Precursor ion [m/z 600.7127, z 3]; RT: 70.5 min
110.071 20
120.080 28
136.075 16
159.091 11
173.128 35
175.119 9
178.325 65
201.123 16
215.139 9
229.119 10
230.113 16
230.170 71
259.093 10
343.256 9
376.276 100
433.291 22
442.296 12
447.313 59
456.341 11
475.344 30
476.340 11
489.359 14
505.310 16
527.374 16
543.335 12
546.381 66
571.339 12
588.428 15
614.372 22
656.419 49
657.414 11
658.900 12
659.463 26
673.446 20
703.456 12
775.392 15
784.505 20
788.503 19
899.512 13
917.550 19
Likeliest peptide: LLAEK(+229.16)VEEIVAK(+229.16) - 99%
Theoretical neutral mass: 1799.1174 Da
Share of listed intensity explained: 46%
Cleavages seen: 7 of 11
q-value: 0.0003
Organism: Homo sapiens
Neutral mass: 1799.116 Da
Order taken from the database: L1-K5
Annotation:
230.170,intact tag
376.276,y1
433.291,b6-H2O 2+
442.296,b6 2+
447.313,y2
546.381,y3
571.339,b8 2+
657.414,int(AEK(+229.16)V)
659.463,y4
784.505,b5
788.503,y5
917.550,y6

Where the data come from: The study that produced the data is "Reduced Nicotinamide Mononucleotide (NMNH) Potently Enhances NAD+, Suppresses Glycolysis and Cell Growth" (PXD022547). The specimen is from Homo sapiens. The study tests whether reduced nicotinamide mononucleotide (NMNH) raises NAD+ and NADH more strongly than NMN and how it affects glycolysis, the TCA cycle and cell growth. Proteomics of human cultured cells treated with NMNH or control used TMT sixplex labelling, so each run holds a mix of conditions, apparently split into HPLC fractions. Conditions of this sample: material: cultured cells. The digest was prepared with trypsin. Instrument: Orbitrap Fusion Lumos (fragmentation by HCD).